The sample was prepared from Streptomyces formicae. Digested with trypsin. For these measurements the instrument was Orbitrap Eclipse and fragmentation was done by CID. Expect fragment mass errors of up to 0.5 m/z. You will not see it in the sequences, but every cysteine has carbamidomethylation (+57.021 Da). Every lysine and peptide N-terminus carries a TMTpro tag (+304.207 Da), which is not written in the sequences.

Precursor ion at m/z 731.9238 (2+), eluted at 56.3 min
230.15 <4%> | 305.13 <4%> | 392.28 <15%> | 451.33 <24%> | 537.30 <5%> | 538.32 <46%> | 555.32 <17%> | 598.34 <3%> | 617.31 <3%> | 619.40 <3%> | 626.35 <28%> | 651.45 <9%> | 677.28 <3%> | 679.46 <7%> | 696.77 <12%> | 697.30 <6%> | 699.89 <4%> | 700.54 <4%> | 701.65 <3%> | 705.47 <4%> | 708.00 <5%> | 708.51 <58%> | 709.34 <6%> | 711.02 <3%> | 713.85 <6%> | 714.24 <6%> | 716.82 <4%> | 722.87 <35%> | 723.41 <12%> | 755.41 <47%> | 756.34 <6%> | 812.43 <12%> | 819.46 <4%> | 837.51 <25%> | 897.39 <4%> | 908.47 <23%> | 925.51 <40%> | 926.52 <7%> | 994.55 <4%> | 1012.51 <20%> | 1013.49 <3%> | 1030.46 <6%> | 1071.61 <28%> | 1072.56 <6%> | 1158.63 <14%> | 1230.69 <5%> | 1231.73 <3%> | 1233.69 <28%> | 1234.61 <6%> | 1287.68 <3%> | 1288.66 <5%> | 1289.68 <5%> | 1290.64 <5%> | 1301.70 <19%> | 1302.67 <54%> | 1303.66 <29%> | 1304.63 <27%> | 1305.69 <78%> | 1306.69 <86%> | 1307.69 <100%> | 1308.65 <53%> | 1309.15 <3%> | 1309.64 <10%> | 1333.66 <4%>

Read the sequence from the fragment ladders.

A neutral mass of 1461.833 Da follows from the precursor at m/z 731.9238 with charge 2+.

y series, reading in from the C-terminus, initial value water plus a proton (19.018):
y1 451.33: +432.31 = K(+304.21)
y2 538.32: +86.99 = S
y3 651.45: +113.13 = L/I
y4 708.51: +57.06 = G
y5 837.51: +129.00 = E
y6 908.47: +70.96 = A
y7 1071.61: +163.14 = Y
Whole peptide (MH+) minus the last y ion: 391.23 = S with the terminal +304.21

b fragments, read from the N-terminus, starting with one proton (1.007):
b1 392.28: +391.27 = S with the terminal +304.21
b2 555.32: +163.04 = Y
b3 626.35: +71.03 = A
b4 755.41: +129.06 = E
b5 812.43: +57.02 = G
b6 925.51: +113.08 = L/I
b7 1012.51: +87.00 = S
Gap between the last b ion and the whole peptide (MH+, less water): 432.32 = K(+304.21)

For the matched peptide, SYAEGLSK, the calculated mass is 1461.832 Da. These steps cannot tell L from I.

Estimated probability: 99%
Fragment annotation:
451.33  y1
538.32  y2
651.45  y3
708.51  y4
837.51  y5
908.47  y6
1071.61  y7
392.28  b1
555.32  b2
626.35  b3
755.41  b4
812.43  b5
925.51  b6
1012.51  b7
819.46  y5-H2O
537.30  b2-H2O
994.55  b7-H2O
598.34  a3
722.87  precursor-H2O 2+
709.34  y4 isotope
756.34  b4 isotope
926.52  b6 isotope
1013.49  b7 isotope
1072.56  y7 isotope